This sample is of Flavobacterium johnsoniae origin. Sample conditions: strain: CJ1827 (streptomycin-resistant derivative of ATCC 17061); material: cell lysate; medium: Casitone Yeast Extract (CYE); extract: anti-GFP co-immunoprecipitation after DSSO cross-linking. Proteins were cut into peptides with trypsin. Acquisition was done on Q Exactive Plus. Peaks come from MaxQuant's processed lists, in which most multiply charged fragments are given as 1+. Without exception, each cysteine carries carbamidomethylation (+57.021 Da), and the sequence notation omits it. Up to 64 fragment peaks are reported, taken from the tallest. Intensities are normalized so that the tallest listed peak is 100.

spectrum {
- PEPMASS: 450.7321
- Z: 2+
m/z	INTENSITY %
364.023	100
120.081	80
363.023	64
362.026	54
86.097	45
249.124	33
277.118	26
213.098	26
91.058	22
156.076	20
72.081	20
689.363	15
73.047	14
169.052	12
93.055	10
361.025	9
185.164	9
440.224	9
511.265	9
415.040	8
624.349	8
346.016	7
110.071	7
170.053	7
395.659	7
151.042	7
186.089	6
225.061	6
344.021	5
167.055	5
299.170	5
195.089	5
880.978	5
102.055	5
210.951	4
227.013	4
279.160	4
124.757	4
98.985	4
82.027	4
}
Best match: FELANIGH
Reliability: 99%
Elemental formula: C41H61N11O12 | Monoisotopic mass: 899.4501 Da | Bond coverage: 5 of 7 | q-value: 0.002 | Peptide ends: one end was not made by the enzyme
Assigned peaks: 156.076 = y(1)+ | 213.098 = y(2)+ | 440.224 = y(4)+ | 511.265 = y(5)+ | 624.349 = y(6)+ | 277.118 = b(2)+ | 195.089 = y(2)-H2O+ | 249.124 = a(2)+ | 299.170 = internal LAN | 86.097 = imm. L/I | 102.055 = imm. E | 110.071 = imm. H | 120.081 = imm. F